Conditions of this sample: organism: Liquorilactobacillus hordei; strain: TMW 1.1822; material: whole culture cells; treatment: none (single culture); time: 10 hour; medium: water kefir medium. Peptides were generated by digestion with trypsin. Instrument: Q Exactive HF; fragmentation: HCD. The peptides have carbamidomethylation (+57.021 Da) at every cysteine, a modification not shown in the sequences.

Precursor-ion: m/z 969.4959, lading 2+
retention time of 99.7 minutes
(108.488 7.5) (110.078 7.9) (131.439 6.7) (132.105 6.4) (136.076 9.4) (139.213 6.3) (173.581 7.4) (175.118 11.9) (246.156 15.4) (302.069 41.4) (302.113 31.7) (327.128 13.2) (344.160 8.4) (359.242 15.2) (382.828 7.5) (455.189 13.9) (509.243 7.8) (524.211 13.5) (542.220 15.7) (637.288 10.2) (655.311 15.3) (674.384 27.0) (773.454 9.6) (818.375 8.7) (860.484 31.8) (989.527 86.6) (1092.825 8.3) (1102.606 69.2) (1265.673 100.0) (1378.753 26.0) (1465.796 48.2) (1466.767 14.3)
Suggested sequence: ENTQSLYIESVSEVIAR
Match probability: 0.99
Lower-ranked matches: none found
Mods: none; Formula: C83H136N22O31; Intensity explained: 75%; Backbone bonds with an ion: 11 of 16; From protein: DNA-directed RNA polymerase subunit epsilon (rpoY, A0A3Q8C9W8); Location: 18-34; Order not shown by the fragments: E1-Q4, S12-V14
Assignments: 175.118 -> y1 +R, 246.156 -> y2 +A, 359.242 -> y3 +I, 674.384 -> y6 +SEV, 773.454 -> y7 +V, 860.484 -> y8 +S, 989.527 -> y9 +E, 1102.606 -> y10 +I, 1265.673 -> y11 +Y, 1378.753 -> y12 +L, 1465.796 -> y13 +S, 327.128 -> b3-H2O, 455.189 -> b4-H2O, 542.220 -> b5-H2O, 655.311 -> b6-H2O, 818.375 -> b7-H2O, 344.160 -> internal NTQ, 136.076 -> immonium Y